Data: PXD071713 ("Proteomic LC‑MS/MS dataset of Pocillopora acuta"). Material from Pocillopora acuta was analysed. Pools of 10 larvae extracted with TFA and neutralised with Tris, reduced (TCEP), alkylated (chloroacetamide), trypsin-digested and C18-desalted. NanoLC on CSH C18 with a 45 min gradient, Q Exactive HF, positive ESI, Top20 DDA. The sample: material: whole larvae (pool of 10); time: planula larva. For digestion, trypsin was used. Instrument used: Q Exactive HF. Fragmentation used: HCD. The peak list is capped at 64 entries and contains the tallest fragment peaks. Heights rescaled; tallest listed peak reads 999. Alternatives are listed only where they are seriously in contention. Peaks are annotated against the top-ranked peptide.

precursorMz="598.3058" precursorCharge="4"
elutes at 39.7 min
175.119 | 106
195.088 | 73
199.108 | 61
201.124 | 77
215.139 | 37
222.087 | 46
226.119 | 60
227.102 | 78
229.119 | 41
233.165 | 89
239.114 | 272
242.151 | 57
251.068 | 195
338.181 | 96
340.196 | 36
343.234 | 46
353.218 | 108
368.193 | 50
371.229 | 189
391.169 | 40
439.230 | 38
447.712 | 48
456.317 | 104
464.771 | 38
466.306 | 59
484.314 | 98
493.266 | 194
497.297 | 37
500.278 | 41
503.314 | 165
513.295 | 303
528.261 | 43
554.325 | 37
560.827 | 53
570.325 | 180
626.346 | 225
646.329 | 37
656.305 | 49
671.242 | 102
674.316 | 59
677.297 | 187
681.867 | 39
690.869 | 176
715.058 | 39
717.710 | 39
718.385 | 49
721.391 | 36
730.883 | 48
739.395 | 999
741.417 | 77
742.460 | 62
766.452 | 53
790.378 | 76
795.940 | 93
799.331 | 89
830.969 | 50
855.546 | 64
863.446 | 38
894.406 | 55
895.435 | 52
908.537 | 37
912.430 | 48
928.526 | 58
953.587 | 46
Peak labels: y1 175.119, internal PE-CO 199.108, internal LS 201.124, internal IT 215.139, internal PE 227.102, internal DL 229.119, b2 239.114, b3 338.181, b7-H2O++ 391.169, b8-H2O++ 447.712, y12+++ 493.266, y8++ 503.314, y9++ 560.827, y10++ 626.346, b6 671.242, y11-H2O++ 681.867, y11++ 690.869, y18+++ 717.710, y12-NH3++ 730.883, y12++ 739.395, y13++ 795.940, b7 799.331, b8-H2O 894.406, b8 912.430
Peptide candidates:
1. THVDCDKLPEMDLSLFITRR isolated at M+1: 90%